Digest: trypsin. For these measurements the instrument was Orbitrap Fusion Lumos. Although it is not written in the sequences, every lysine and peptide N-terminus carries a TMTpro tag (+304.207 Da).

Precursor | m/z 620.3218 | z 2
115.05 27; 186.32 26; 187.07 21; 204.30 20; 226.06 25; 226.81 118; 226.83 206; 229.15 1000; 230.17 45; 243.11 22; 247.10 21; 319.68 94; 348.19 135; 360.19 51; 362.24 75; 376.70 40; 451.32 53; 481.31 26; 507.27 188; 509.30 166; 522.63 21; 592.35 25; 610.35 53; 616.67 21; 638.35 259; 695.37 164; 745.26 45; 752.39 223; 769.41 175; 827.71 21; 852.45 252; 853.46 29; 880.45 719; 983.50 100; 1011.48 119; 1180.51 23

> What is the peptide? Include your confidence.
1) GFEGGQMPL: confident, 99%

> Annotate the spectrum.
115.05 internal GG
187.07 internal EG
229.15 y2
243.11 internal GGQ
360.19 y3
362.24 b1
481.31 a2
509.30 b2
610.35 a3
638.35 b3
695.37 b4
752.39 b5
852.45 a6
880.45 b6
983.50 a7
1011.48 b7

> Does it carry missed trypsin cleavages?
It has none.